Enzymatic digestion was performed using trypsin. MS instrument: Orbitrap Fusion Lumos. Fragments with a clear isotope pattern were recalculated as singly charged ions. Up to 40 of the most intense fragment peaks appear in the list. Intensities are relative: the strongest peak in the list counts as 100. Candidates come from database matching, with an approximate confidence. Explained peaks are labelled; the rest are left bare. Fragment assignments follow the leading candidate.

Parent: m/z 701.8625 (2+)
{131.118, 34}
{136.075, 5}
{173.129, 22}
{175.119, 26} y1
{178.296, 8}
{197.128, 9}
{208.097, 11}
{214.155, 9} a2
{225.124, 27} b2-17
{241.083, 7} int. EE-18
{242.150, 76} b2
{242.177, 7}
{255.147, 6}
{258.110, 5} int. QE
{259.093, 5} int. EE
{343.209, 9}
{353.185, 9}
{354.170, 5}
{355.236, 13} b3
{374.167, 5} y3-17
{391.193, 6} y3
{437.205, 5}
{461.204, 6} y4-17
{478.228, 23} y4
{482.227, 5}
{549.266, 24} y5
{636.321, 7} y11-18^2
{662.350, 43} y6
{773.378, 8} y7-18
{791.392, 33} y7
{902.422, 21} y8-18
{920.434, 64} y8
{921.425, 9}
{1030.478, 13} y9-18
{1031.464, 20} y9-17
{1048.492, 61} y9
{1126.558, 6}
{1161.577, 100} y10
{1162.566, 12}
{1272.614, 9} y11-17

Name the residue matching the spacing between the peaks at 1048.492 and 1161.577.
Subtraction gives 113.085, which matches the residue mass of leucine or isoleucine (L/I) (113.084).

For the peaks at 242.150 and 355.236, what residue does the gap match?
A difference of 113.086 is observed; it matches leucine or isoleucine (L/I), residue mass 113.084.

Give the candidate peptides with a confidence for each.
1. LQLQEELASSER	very strong

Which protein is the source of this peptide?
Myosin-10 (MYH10, P35580, Homo sapiens), residues 1690 to 1701 (other genes whose proteins hold it: 1).

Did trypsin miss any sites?
Zero missed sites.

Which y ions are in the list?
y1, y3, y4, y5, y6, y7, y8, y9 and y10.